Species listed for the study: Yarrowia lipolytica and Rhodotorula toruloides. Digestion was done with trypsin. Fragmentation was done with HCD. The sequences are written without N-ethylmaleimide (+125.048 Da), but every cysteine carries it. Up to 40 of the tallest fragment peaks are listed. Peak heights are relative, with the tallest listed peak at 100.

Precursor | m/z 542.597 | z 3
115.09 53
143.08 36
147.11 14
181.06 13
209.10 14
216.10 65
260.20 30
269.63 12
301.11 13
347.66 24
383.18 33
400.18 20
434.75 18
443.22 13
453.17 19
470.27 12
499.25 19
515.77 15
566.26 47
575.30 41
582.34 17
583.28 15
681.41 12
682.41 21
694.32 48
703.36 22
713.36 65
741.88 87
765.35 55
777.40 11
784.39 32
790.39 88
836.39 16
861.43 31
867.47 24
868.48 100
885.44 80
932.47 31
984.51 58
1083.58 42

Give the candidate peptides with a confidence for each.
AHEDIQAASQAQ[Deamidated]DIK
Est. probability: 90%

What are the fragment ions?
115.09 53 ?
143.08 36 ?
147.11 14 y(1)
181.06 13 ?
209.10 14 b(2)
216.10 65 ?
260.20 30 y(2)
269.63 12 ?
301.11 13 ?
347.66 24 b(6)^2
383.18 33 b(7)^2
400.18 20 ?
434.75 18 ?
443.22 13 ?
453.17 19 b(4)
470.27 12 ?
499.25 19 ?
515.77 15 ?
566.26 47 b(5)
575.30 41 y(5)
582.34 17 ?
583.28 15 ?
681.41 12 ?
682.41 21 ?
694.32 48 b(6)
703.36 22 y(6)
713.36 65 ?
741.88 87 ?
765.35 55 b(7)
777.40 11 ?
784.39 32 ?
790.39 88 y(7)
836.39 16 b(8)
861.43 31 y(8)
867.47 24 ?
868.48 100 ?
885.44 80 ?
932.47 31 y(9)
984.51 58 ?
1083.58 42 ?

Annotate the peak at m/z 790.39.
At m/z 790.39 the ion is y(7), which denotes the last 7 residues (SQAQDIK), charge 1+.